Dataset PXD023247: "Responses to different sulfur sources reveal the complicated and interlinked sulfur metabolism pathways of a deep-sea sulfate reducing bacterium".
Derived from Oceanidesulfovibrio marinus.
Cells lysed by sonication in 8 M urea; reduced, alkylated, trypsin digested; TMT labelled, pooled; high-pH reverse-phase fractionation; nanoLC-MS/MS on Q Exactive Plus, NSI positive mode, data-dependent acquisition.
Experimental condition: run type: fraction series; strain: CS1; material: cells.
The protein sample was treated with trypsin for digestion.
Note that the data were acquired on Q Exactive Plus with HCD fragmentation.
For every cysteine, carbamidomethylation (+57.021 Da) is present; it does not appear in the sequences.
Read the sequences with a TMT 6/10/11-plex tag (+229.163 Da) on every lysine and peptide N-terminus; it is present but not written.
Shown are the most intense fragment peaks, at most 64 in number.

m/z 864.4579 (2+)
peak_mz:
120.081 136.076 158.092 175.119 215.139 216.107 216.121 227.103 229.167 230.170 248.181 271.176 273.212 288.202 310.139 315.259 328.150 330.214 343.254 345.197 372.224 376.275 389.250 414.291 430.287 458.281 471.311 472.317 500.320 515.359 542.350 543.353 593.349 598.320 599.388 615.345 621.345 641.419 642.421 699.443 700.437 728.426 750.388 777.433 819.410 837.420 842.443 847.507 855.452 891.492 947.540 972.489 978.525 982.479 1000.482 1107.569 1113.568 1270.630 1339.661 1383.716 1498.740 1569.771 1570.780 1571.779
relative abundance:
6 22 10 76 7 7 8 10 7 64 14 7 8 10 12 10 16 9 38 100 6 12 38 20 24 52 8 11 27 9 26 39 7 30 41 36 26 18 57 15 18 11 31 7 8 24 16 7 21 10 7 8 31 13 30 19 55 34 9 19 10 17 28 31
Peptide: DIYESYLPETLR, probability 0.99
Chemical formula: C76[13C]4H123N16[15N]O25
Calculated mass: 1726.8981 Da
Precursor error: +1.8 ppm
Intensity explained: 62%
Backbone bonds with an ion: 10 of 11
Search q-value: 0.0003
Measured neutral mass: 1726.901 Da
Stretches of unproven order: P8-E9
Peak assignments:
  345.197 b1
  175.119 y1
  230.170 intact tag
  1113.568 b7
  458.281 b2
  389.250 y3
  615.345 y5
  1270.630 y10
  750.388 b4
  978.525 y8
  1000.482 b6
  598.320 y5-NH3
  621.345 b3
  430.287 a2
  837.420 b5
  136.076 Imm-Y
  855.452 precursor-H2O(2+)
  1107.569 y9
  1383.716 y11
  328.150 internal PET
  982.479 b6-H2O
  310.139 internal PET-H2O
  728.426 y6
  227.103 internal PE
  158.092 y1-NH3
  288.202 y2
  891.492 y7
  1339.661 b9
  972.489 a6
  819.410 b5-H2O
  215.139 internal TL
  271.176 y2-NH3
  593.349 a3
  372.224 y3-NH3